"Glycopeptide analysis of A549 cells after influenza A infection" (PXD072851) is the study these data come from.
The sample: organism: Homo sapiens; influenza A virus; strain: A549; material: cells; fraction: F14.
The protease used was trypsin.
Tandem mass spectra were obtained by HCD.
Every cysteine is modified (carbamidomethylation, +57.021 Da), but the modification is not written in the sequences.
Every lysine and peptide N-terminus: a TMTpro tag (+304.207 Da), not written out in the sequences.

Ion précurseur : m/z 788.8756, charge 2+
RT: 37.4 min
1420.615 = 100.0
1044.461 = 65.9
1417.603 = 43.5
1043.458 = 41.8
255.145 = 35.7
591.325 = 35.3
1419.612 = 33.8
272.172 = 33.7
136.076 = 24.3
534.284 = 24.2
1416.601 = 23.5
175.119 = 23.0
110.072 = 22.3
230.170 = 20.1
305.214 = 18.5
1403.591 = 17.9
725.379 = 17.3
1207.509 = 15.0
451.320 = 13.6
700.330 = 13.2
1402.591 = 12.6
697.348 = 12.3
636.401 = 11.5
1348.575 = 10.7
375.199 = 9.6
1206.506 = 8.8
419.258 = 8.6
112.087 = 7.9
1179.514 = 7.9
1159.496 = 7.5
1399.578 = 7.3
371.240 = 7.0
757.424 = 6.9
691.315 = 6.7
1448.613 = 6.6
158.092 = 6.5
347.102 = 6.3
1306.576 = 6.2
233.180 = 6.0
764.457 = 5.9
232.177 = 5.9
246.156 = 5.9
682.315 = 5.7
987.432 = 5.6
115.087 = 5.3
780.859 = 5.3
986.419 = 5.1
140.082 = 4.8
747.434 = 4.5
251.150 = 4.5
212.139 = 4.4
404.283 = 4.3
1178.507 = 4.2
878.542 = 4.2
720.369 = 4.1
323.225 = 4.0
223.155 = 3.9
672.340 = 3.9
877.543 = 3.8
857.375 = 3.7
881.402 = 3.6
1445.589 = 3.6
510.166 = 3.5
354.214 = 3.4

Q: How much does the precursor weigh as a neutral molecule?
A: 1575.737 Da, where the mass equals 2 times (m/z − 1.00728).

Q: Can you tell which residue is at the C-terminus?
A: Arginine [R].

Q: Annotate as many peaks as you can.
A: 175.119 -> y(1) +R, 272.172 -> y(2) +P, 371.240 -> y(3) +V, 591.325 -> y(5) +GY, 720.369 -> y(6) +E, 419.258 -> b(1) +N, 534.284 -> b(2) +D, 697.348 -> b(3) +Y, 857.375 -> b(4) +C, 986.419 -> b(5) +E, 1206.506 -> b(7) +GY, 158.092 -> y(1)-NH3, 255.145 -> y(2)-NH3, 354.214 -> y(3)-NH3, 1178.507 -> a(7), 347.102 -> int(CEG), 510.166 -> int(YCEG), 112.087 -> Imm-R-NH3, 136.076 -> Imm-Y, 305.214 -> tag ion

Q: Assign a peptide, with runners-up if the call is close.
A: NDYCEGYVPR
Match probability: 99%

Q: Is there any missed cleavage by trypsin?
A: Missed sites: 0.